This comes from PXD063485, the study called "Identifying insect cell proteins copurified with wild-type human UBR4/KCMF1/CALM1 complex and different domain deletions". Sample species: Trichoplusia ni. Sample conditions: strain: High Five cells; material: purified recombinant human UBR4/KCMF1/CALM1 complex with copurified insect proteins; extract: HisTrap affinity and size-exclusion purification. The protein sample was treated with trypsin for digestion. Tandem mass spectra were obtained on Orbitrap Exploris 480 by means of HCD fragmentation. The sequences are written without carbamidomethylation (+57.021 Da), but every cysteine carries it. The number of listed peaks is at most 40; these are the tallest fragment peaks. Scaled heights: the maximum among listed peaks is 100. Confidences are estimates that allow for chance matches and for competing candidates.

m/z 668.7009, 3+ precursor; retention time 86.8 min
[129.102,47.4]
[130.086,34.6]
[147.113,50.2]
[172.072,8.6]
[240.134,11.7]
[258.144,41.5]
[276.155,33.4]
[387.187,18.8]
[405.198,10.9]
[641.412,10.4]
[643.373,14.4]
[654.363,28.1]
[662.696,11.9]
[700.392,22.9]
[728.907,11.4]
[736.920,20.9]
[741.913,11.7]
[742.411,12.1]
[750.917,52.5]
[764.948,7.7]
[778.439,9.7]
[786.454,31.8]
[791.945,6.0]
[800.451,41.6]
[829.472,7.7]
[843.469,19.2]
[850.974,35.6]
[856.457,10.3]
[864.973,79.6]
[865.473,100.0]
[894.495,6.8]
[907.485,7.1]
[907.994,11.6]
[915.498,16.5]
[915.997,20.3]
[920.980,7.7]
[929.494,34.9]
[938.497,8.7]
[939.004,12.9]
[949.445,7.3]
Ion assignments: 147.113 [y1], 276.155 [y2], 405.198 [y3], 949.445 [y8], 172.072 [b1], 829.472 [b6], 643.373 [b10^2], 700.392 [b11^2], 750.917 [b12^2], 800.451 [b13^2], 864.973 [b14^2], 929.494 [b15^2], 129.102 [y1-18], 130.086 [y1-17], 258.144 [y2-18], 387.187 [y3-18], 741.913 [b12-18^2], 791.945 [b13-17^2], 856.457 [b14-17^2], 920.980 [b15-17^2], 662.696 [prec-18^3], 742.411 [b12-18^2 M+1], 865.473 [b14^2 M+1]
Plausible peptides:
1) (+43.01)-QVRVFRLITENTVEEK - leaning
Observed mass: 2003.081 Da